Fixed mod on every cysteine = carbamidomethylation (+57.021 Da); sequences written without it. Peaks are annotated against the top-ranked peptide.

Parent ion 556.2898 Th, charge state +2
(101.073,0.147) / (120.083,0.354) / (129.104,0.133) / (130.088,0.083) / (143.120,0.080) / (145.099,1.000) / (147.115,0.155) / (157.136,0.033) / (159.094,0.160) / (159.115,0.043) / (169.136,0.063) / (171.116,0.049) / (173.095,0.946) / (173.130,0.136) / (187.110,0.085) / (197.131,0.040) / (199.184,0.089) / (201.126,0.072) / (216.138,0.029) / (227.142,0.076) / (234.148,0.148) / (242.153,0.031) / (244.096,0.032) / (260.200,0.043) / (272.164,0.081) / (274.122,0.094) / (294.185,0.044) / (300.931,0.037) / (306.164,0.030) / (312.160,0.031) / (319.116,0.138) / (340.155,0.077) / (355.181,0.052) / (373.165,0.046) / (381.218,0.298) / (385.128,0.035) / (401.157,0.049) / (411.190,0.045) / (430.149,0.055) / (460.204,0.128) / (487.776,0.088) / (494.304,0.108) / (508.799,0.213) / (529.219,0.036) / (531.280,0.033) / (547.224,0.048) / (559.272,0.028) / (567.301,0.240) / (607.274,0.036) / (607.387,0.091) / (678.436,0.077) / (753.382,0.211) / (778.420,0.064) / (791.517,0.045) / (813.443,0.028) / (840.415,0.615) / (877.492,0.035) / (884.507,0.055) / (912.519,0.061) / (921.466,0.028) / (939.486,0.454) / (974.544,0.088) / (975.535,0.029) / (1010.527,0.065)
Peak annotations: 147.115: y1; 234.148: y2; 381.218: y3; 567.301: y4; 753.382: y5; 840.415: y6; 939.486: y7; 1010.527: y8; 173.095: b2; 272.164: b3; 129.104: y1-H2O; 130.088: y1-NH3; 216.138: y2-H2O; 921.466: y7-H2O; 145.099: a2; 143.120: internal-AV-CO; 159.115: internal-VS-CO; 171.116: internal-AV; 187.110: internal-VS; 274.122: internal-SW; 460.204: internal-SWW; 559.272: internal-VSWW; 607.274: internal-SWWF; 120.083: imm F; 159.094: imm W
Proposed peptide: TAVSWWFSK
How sure: 99%
PTMs: none; Calculated monoisotopic mass: 1110.5498 Da; Backbone bonds with an ion: 8 of 8

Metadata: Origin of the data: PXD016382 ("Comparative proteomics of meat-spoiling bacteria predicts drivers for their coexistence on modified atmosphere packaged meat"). Recorded for this sample: material: bacterial cells; medium: meat simulation medium; time: exponential growth phase. Enzyme used for proteolysis: trypsin. Measured on Q Exactive HF-X (HCD).